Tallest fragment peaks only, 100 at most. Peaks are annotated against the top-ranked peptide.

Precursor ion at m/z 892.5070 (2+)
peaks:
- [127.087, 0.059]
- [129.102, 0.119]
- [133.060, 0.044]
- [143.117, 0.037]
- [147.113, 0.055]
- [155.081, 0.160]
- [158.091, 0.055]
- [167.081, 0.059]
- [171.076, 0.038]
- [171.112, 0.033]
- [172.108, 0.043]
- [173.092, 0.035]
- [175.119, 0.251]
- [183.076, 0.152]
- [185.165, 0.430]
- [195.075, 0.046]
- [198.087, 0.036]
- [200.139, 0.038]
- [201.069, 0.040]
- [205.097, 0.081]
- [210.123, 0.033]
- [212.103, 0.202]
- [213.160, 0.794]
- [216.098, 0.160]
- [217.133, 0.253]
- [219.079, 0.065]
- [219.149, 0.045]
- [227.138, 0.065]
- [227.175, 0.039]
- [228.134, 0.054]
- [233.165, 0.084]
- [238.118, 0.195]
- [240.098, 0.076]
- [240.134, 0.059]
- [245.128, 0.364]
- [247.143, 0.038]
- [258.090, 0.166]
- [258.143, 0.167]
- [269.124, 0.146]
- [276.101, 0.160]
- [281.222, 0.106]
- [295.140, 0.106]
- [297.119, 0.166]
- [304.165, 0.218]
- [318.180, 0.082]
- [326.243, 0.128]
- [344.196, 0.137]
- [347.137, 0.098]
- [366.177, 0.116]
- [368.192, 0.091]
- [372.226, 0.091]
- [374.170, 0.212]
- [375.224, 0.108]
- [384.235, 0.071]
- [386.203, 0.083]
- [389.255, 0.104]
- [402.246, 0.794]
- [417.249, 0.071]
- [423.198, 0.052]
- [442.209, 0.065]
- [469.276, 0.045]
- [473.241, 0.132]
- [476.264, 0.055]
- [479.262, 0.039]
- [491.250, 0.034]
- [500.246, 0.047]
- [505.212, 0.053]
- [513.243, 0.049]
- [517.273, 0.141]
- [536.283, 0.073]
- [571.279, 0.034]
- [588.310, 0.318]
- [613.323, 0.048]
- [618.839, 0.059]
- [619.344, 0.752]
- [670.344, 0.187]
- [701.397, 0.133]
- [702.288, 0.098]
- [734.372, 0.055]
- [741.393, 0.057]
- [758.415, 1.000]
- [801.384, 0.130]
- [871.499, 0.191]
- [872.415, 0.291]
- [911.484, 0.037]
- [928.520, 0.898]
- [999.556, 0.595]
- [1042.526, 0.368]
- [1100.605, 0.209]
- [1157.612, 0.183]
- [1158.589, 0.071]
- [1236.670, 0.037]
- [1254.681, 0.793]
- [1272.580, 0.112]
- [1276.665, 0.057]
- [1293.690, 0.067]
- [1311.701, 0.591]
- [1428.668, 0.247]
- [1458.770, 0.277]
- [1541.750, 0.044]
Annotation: 175.119 y_1 +R, 402.246 y_3 +QV, 517.273 y_4 +D, 588.310 y_5 +A, 701.397 y_6 +I, 758.415 y_7 +G, 871.499 y_8 +I, 928.520 y_9 +G, 999.556 y_10 +A, 1100.605 y_11 +T, 1254.681 y_13 +PG, 1311.701 y_14 +G, 1458.770 y_15 +F, 213.160 b_2 +VL, 326.243 b_3 +I, 158.091 y_1-NH3, 384.235 y_3-H2O, 500.246 y_4-NH3, 571.279 y_5-NH3, 741.393 y_7-NH3, 1236.670 y_13-H2O, 618.839 y_13-H2O 2+, 1293.690 y_14-H2O, 185.165 a_2, 127.087 int GP-CO, 143.117 int GI-CO, 155.081 int GP, 171.112 int GI, 173.092 int TA, 200.139 int QV-CO, 205.097 int FG, 212.103 int GPG, 227.175 int LI, 228.134 int QV, 318.180 int IFG
Assignment: VLIFGPGTAGIGIADQVR
Est. probability: 0.99
Modifications: none
Molecular formula: C81H134N22O23
Precursor mass error: +0.1 ppm
Explained intensity: 53%
Cleavages seen: 14 of 17
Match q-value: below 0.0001
Protein: malate dehydrogenase (oxaloacetate-decarboxylating) (BG04_4361, A0A0B6AWL7)
Taxon: Priestia megaterium
Further peaks fit a co-eluting peptide: EAGGVPFEMNTIGVDDGIAMGHIGMR [z=3] - 476.264 y_4, 613.323 y_5, 670.344 y_6, 801.384 y_7, 1042.526 y_10, 1272.580 y_12, 1428.668 y_14, 1541.750 y_15

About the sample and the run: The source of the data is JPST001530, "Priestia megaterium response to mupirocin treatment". Species: Priestia megaterium NBRC 15308 = ATCC 14581. Conditions of this sample: strain: NBRC 15308 (ATCC 14581). For digestion, trypsin was used. The measurements were made on Q Exactive.